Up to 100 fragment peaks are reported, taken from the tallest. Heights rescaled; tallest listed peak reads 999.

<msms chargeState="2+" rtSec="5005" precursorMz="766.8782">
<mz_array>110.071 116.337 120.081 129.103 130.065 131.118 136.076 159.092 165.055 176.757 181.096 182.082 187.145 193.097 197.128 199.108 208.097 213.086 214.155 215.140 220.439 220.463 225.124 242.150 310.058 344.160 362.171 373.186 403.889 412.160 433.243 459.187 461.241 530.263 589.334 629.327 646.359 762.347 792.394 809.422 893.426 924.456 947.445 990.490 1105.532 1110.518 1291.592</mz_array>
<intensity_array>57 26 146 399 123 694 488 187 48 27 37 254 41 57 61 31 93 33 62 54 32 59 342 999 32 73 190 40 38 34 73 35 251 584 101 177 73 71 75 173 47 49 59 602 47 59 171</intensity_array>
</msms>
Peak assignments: 136.076: imm Y; 159.092: imm W; 181.096: internal-PT-H2O; 182.082: y1; 199.108: internal-PT; 213.086: internal-DP; 214.155: a2; 225.124: b2-NH3; 242.150: b2; 344.160: internal-PTY-H2O; 362.171: internal-PTY; 461.241: internal-PTYV; 530.263: y4; 589.334: internal-PTYVK; 629.327: y5; 646.359: internal-PTYVKG; 792.394: y6; 893.426: y7; 990.490: y8; 1105.532: y9; 1291.592: y10
Shortlist:
- LQWDPTYVKGYY 99%
Modified residues: none; Monoisotopic mass: 1531.7347 Da; Error: +4.6 ppm; Backbone bonds with an ion: 8 of 11; Protein: TPR and ankyrin repeat-containing protein 1 (TRANK1, O15050); Species: Homo sapiens; Observed mass: 1531.742 Da

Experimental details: Sample: Homo sapiens. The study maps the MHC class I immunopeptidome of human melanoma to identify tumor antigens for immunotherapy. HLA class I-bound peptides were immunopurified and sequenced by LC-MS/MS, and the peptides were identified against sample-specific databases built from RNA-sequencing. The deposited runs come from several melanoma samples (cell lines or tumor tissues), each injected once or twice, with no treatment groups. Conditions of this sample: extract: MHC class I immunoprecipitated peptides. Take into account that no protease digestion was applied to these peptides. Note that the instrument was orbitrap.